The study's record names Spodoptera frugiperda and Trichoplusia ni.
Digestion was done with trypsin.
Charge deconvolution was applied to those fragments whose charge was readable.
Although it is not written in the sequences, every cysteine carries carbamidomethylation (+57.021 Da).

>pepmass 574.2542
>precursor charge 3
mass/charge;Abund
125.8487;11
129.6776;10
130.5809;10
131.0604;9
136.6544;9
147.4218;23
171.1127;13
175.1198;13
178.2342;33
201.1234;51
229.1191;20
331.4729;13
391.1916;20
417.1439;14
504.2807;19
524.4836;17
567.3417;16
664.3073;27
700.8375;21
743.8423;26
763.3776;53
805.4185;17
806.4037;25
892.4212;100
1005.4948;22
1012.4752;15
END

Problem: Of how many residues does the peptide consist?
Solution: 14 residues.

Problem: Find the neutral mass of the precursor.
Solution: 1719.741 Da, the result of (m/z minus 1.00728) times 3.

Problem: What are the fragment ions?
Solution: 175.1198 y1 +R, 391.1916 y3 +SE, 504.2807 y4 +L, 664.3073 y5 +C, 763.3776 y6 +V, 892.4212 y7 +E, 1005.4948 y8 +I, 743.8423 y12++, 201.1234 internal-LS, 229.1191 internal-EV

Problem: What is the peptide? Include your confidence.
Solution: M[Oxidation]SSPCHIEVCLSER (prob. 0.99)

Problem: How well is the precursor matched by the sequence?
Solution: That is an error of +1.7 ppm, since the calculated m/z is 574.2532.

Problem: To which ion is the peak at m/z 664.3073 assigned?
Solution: Identity of m/z 664.3073: y5 - the last 5 residues (CLSER), charge 1+.